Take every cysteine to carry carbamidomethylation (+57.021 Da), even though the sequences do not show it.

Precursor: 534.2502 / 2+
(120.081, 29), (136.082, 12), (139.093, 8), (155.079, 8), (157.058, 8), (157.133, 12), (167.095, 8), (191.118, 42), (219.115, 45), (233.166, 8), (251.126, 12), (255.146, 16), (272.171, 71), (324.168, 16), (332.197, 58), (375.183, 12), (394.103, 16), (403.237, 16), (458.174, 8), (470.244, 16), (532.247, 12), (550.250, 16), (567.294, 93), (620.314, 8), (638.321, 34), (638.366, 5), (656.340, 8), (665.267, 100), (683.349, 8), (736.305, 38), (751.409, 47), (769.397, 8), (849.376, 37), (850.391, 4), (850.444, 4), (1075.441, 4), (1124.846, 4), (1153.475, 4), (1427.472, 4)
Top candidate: AFLAPES(ph)PR, 0.99
PTMs: phosphorylation on S7
Molecular formula: C45H71N12O16P
Calculated mass: 1066.4849 Da
Error: +0.9 ppm
Share of listed intensity explained: 76%
Cleavages seen: 4 of 8
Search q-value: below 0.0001
Residues the ladder does not order: A1-F2, P5-S7, P8-R9
What each peak is:
120.081 immonium F
191.118 a2
219.115 b2
255.146 y2-NH3
272.171 y2
332.197 b3
394.103 int(PES(ph))
403.237 b4
470.244 y4-H3PO4
567.294 y5-H3PO4
638.321 y6-H3PO4
665.267 y5
736.305 y6
751.409 y7-H3PO4
849.376 y7

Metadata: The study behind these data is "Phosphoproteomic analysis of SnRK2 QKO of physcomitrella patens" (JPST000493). The proteins underwent trypsin digestion. Run on TripleTOF 5600.